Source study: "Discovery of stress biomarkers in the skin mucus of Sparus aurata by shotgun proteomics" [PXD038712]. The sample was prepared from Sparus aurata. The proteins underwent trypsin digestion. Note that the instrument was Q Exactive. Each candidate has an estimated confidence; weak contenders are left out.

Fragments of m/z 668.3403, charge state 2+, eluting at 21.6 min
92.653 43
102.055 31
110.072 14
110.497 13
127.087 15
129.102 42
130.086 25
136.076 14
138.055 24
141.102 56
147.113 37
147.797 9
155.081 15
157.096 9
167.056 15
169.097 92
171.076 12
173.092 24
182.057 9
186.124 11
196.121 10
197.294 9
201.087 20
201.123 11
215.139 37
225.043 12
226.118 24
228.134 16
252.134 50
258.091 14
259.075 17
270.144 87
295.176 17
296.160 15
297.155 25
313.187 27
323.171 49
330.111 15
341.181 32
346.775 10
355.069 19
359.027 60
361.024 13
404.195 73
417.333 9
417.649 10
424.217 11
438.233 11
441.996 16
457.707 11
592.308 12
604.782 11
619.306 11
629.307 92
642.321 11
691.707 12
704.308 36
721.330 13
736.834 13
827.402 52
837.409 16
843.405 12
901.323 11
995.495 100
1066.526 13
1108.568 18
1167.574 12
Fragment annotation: 147.113 [y1] | 404.195 [y3] | 629.307 [y5] | 827.402 [y7] | 995.495 [y9] | 1066.526 [y10] | 1167.574 [y11] | 169.097 [b2] | 270.144 [b3] | 341.181 [b4] | 438.233 [b5] | 129.102 [y1-H2O] | 130.086 [y1-NH3] | 252.134 [b3-H2O] | 323.171 [b4-H2O] | 141.102 [a2] | 313.187 [a4] | 155.081 [internal AT-H2O] | 173.092 [internal AT] | 226.118 [internal PQ] | 258.091 [internal PC(+57.02)] | 296.160 [internal PTP] | 424.217 [internal PTPQ] | 592.308 [internal PAPTPQ]
Peptide call: PATAPAPTPQPC(+57.02)K
Confidence: secure
Lower-ranked matches: nothing close
PTMs: carbamidomethylation on C12
Formula: C58H94N16O18S
Monoisotopic mass: 1334.6653 Da
Mass error: +0.6 ppm
Protein: SH3 domain-containing protein 19-like (LOC115589915, A0A671TLS4)
Position in protein: 497-509
Taxon: Sparus aurata
Neutral mass: 1334.666 Da